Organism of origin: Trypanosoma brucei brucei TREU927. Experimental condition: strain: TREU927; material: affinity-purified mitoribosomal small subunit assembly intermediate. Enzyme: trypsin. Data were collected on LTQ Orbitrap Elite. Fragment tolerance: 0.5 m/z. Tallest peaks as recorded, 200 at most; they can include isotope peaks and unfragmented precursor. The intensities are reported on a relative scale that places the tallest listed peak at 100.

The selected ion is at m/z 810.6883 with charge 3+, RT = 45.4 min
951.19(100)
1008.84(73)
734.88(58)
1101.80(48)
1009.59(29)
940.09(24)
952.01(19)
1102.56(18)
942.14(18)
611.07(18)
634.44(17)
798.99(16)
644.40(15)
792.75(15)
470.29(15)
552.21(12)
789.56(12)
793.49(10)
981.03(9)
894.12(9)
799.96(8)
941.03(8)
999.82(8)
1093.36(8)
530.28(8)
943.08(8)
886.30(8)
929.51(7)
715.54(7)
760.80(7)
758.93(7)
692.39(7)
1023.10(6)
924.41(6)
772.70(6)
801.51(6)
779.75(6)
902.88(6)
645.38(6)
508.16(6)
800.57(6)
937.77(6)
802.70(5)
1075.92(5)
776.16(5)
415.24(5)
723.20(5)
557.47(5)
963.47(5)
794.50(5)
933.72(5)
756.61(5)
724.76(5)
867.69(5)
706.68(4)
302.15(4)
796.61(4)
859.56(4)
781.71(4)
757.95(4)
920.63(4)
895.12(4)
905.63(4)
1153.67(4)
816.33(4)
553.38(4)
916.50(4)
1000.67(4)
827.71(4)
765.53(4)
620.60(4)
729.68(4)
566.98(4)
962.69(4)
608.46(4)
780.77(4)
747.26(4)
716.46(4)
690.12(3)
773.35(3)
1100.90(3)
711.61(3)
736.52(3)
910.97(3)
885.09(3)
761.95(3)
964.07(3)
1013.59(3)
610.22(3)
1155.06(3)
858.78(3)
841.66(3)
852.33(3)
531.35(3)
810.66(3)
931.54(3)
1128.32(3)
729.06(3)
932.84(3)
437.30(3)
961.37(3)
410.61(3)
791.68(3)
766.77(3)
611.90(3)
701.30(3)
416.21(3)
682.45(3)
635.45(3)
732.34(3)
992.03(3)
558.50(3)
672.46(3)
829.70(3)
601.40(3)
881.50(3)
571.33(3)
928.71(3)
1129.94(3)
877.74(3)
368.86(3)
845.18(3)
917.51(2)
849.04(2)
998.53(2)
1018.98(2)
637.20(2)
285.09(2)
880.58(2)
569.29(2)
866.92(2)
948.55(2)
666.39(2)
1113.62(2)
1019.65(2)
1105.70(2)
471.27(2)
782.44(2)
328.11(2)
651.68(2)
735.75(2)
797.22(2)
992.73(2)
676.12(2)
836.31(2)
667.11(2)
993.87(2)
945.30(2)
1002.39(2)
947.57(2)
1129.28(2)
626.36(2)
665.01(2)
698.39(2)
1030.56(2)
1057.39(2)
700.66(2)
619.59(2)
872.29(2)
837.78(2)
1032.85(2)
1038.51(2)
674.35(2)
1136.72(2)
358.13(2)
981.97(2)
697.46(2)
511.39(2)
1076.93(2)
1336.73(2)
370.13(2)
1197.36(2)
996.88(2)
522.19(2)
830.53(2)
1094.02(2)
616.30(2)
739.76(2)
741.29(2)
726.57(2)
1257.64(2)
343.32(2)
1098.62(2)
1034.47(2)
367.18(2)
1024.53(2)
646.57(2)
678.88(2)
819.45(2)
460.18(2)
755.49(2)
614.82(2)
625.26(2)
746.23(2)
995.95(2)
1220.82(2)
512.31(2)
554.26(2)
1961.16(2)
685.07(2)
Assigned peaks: no ion series assigned
Peptide call: no reliable match
Observed mass: 2429.043 Da